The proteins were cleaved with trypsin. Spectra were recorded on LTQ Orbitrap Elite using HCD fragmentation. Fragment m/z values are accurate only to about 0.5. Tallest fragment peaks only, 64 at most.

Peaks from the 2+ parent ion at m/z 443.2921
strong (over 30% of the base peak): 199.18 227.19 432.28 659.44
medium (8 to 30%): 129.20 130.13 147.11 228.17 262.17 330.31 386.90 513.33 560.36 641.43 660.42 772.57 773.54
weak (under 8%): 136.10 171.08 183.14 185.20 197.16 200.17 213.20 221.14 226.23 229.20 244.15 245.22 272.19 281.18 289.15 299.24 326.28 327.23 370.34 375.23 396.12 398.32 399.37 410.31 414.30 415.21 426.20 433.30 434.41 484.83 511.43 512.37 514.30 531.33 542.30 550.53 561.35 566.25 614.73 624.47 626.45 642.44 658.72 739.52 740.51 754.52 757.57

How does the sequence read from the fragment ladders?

The precursor m/z of 443.2921 at charge 2+ translates to a neutral mass of 884.570 Da.

y series read C-terminus first; origin at water plus a proton (19.018):
y1 147.11: +128.09 = K/Q
y2 262.17: +115.06 = D
y3 375.23: +113.06 = L/I
y4 432.28: +57.05 = G
y5 560.36: +128.08 = K/Q
y6 659.44: +99.08 = V
y7 772.57: +113.13 = L/I
Step from the last y ion to MH+: 113.01 = L/I

b ladder, read from the N-terminal end, beginning with a proton (1.007):
b2 227.19: +226.18 = a gap that could be E + P, or L/I + L/I
b3 326.28: +99.09 = V
b5 511.43: +185.15 = a gap that could be A + N, or G + K/Q
b6 624.47: +113.04 = L/I
b7 739.52: +115.05 = D
Last b ion to whole peptide (MH+, less water): 128.05 = K/Q

The spectrum is assigned to IIVKGIDK, calculated mass 884.570 Da. Note that the steps do not separate L from I or K from Q.

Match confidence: very strong, 99%
Explained peaks: 147.11 y1, 262.17 y2, 375.23 y3, 432.28 y4, 560.36 y5, 659.44 y6, 330.31 y6++, 772.57 y7, 386.90 y7++, 227.19 b2, 326.28 b3, 511.43 b5, 624.47 b6, 739.52 b7, 129.20 y1-H2O, 244.15 y2-H2O, 414.30 y4-H2O, 542.30 y5-H2O, 641.43 y6-H2O, 754.52 y7-H2O, 199.18 a2, 433.30 y4 iso1, 512.37 b5 iso1, 561.35 y5 iso1, 660.42 y6 iso1, 740.51 b7 iso1, 773.54 y7 iso1